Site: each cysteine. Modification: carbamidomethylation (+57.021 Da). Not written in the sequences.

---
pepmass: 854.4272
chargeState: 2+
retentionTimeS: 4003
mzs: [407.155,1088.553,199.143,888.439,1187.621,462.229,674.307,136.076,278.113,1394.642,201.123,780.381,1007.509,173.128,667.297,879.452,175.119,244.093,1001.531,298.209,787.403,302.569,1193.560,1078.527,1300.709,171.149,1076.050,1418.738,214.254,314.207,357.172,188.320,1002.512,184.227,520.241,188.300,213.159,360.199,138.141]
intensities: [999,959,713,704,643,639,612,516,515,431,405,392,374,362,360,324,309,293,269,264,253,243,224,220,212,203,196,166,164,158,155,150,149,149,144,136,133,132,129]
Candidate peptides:
  SILSNDAQVLCFGQR	99%
Modifications: only the fixed ones | Chemical formula: C72H118N22O24S | Theoretical neutral mass: 1706.8410 Da | Error: -0.7 ppm | Matched intensity: 26% | Bond coverage: 9 of 14 | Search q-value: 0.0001 | Protein's organism: Aspergillus brasiliensis | Order taken from the database: S1-I2, S4-N5, D6-A7, C11-F12, G13-Q14
Annotation:
173.128  a2+
175.119  y1+
201.123  b2+
314.207  b3+
360.199  y3+
667.297  y5+
780.381  y6+
879.452  y7+
1007.509  y8+
1193.560  y10+
1394.642  y12+

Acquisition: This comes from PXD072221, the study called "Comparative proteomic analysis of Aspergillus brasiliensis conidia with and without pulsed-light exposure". Sampled organism(s): Aspergillus brasiliensis CBS 101740. Sample conditions: strain: CBS 101740; material: conidia; treatment: untreated control; dose: 0 J/cm2. Peptides were generated by digestion with trypsin. Spectrometer: Q Exactive HF.